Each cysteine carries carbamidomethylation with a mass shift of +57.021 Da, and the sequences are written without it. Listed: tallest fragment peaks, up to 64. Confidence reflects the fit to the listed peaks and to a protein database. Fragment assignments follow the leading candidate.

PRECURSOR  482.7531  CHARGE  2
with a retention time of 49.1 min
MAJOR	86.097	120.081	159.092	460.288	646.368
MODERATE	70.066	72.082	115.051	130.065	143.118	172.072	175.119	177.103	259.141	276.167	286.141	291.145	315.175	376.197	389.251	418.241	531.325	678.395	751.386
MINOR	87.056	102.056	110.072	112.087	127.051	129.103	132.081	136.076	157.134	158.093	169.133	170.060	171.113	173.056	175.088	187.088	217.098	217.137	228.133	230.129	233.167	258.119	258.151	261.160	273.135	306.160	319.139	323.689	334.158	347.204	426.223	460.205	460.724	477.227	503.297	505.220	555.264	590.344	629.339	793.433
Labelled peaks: 120.08 [F immonium] | 646.37 [y5] | 86.10 [L/I immonium] | 460.29 [y4] | 159.09 [W immonium] | 291.15 [a4] | 175.12 [y1] | 389.25 [y3] | 276.17 [y2] | 172.07 [b3] | 315.18 [y5-NH3^2] | 115.05 [b2] | 259.14 [y2-NH3] | 87.06 [a2] | 319.14 [b4] | 477.23 [a5] | 505.22 [b5] | 334.16 [internal FW] | 323.69 [y5^2] | 158.09 [y1-NH3] | 793.43 [y6] | 629.34 [y5-NH3] | 306.16 [internal FW-CO] | 112.09 [R-NH3 immonium]
Peptide: GGGFWALTR
Chance of being right: 99%
Close rivals: none
Theoretical neutral mass: 963.4926 Da
Mass error: -1.0 ppm
Cleavages seen: 7 of 8
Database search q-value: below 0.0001
Precursor neutral mass: 963.492 Da
Residues whose order the peaks leave open: none
Probable co-eluting peptide: DGLFLAATR (2+, m/z 482.27): 173.06 [b2] | 286.14 [b3] | 347.20 [y3] | 418.24 [y4] | 531.33 [y5] | 678.40 [y6]

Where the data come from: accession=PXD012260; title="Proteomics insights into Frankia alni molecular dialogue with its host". The biological material was derived from Frankia alni ACN14a. Proteins briefly run into SDS-PAGE, excised as a single band, trypsin-digested; peptides analysed by nanoLC-MS/MS on a Q Exactive HF. Experimental condition: strain: ACN14a. Enzymatic digestion was performed using trypsin.